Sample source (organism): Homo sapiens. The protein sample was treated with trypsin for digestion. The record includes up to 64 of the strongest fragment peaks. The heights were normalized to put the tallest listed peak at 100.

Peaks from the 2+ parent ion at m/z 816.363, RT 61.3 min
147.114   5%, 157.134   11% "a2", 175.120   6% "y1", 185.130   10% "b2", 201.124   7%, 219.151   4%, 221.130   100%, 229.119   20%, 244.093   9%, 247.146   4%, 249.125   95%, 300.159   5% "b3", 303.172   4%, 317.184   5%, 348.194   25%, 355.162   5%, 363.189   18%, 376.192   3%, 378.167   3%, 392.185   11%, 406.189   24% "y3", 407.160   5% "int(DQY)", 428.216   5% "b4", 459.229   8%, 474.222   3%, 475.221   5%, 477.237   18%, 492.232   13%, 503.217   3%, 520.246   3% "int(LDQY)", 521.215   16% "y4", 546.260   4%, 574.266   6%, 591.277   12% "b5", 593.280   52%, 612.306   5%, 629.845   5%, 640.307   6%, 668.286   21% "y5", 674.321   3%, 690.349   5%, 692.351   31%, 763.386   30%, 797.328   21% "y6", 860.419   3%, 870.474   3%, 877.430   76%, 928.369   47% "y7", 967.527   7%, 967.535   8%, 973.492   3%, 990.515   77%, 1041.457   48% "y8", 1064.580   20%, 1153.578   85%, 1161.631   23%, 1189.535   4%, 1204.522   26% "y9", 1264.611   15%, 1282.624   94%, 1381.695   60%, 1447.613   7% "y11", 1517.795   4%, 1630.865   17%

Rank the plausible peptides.
#1 ALDQYLMEFN(deam)AC(cam)R, very high

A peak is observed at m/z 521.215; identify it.
That peak, m/z 521.215, is y4: the last 4 residues (NACR), charge 1+.

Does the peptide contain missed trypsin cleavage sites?
No, none.

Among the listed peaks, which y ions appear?
y1, y3, y4, y5, y6, y7, y8, y9 and y11.